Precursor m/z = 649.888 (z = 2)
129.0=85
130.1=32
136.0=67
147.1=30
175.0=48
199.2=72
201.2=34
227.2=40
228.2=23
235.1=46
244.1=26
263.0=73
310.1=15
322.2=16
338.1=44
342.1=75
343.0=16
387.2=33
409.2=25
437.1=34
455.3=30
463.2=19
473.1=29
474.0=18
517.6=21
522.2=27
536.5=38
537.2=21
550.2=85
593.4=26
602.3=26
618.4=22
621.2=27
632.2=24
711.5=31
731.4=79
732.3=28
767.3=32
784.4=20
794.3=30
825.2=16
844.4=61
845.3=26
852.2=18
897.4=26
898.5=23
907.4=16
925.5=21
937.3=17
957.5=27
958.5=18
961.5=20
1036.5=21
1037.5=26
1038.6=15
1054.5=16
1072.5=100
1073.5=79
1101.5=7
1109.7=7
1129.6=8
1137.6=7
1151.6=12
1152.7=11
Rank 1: LIDLLEEGLKR (99%)
Mods: none | Matched intensity: 40% | Cleavages seen: 8 of 10 | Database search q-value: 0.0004 | Stretches of unproven order: G8-K10
Peaks accounted for: 175.0 (y1) | 199.2 (a2) | 227.2 (b2) | 342.1 (b3) | 437.1 (b4-H2O) | 455.3 (b4) | 473.1 (y4) | 537.2 (y9^2+) | 593.4 (y10^2+) | 602.3 (y5) | 731.4 (y6) | 732.3 (y6 iso1) | 844.4 (y7) | 845.3 (y7 iso1) | 957.5 (y8) | 958.5 (y8 iso1) | 1054.5 (y9-H2O) | 1072.5 (y9) | 1073.5 (y9 iso1)

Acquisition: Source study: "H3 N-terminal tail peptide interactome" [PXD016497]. Taxon: Xenopus laevis. The sample: material: egg extract; extract: biotinylated H3.3 N-terminal tail peptide pull-down, streptavidin beads. enzyme=trypsin. The instrument in this experiment was Orbitrap Fusion; ions were fragmented by HCD. Fragment tolerance: 0.5 m/z.